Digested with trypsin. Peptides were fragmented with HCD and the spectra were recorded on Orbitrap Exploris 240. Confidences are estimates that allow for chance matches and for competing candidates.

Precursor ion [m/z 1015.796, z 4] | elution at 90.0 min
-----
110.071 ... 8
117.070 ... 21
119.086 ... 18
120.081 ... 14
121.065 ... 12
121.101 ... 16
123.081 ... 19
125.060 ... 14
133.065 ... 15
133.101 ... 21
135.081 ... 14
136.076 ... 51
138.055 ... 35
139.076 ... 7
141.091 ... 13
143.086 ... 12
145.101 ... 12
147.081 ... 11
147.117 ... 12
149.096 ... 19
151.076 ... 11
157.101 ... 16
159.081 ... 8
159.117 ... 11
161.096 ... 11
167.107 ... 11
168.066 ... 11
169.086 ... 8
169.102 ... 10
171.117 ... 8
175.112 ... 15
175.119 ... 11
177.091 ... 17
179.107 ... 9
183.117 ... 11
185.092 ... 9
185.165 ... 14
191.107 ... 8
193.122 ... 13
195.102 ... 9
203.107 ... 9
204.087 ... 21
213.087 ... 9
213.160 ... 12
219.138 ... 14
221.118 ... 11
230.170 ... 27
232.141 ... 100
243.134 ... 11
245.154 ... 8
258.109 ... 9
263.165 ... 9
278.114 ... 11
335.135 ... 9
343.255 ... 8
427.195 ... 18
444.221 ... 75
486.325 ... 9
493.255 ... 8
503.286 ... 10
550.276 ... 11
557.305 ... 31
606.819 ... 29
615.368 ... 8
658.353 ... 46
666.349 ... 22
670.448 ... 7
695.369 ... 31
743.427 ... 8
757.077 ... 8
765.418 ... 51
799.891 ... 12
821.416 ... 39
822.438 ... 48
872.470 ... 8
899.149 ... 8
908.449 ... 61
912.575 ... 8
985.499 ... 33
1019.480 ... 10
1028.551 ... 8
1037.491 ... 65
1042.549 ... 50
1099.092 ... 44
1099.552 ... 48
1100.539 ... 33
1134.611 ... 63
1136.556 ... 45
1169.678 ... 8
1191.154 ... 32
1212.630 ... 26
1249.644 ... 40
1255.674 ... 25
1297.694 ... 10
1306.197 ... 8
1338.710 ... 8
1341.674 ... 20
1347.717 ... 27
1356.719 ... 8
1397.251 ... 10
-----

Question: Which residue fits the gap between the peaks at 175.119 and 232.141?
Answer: Delta = 57.022; match: glycine (G) (residue mass 57.021).

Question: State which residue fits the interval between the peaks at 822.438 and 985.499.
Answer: The spacing of 163.061 matches tyrosine (Y), whose residue mass is 163.063.

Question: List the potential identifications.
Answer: (tmt)-LC(cam)YVGYNIEQEQK(tmt)LALETTVLVESYTLPDGR (prob. 99%)

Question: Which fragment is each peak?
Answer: 136.08 Y immonium; 175.12 y1; 185.09 int. PD-CO; 185.17 int. VL-CO; 213.09 int. PD; 213.16 int. VL; 230.17 cleaved tag; 232.14 y2; 243.13 int. IE; 258.11 int. EQ; 278.11 int. YN; 335.14 int. GYN; 343.26 b1; 427.20 y4-NH3; 444.22 y4; 486.33 int. QK(tmt); 503.29 b2; 557.31 y5; 615.37 int. EQK(tmt); 658.35 y6; 666.35 b3; 670.45 int. QK(tmt)LA; 743.43 int. QEQK(tmt); 765.42 b4; 821.42 y7; 822.44 b5; 908.45 y8; 985.50 b6; 1019.48 y9-H2O; 1037.49 y9; 1042.55 b13 2+; 1099.09 b14 2+; 1099.55 b7; 1134.61 b15 2+; 1136.56 y10; 1191.15 b16 2+; 1212.63 b8; 1249.64 y11; 1255.67 b17 2+; 1297.69 b18-NH3 2+; 1306.20 b18 2+; 1341.67 b9; 1347.72 b19-H2O 2+; 1356.72 b19 2+; 1397.25 b20-H2O 2+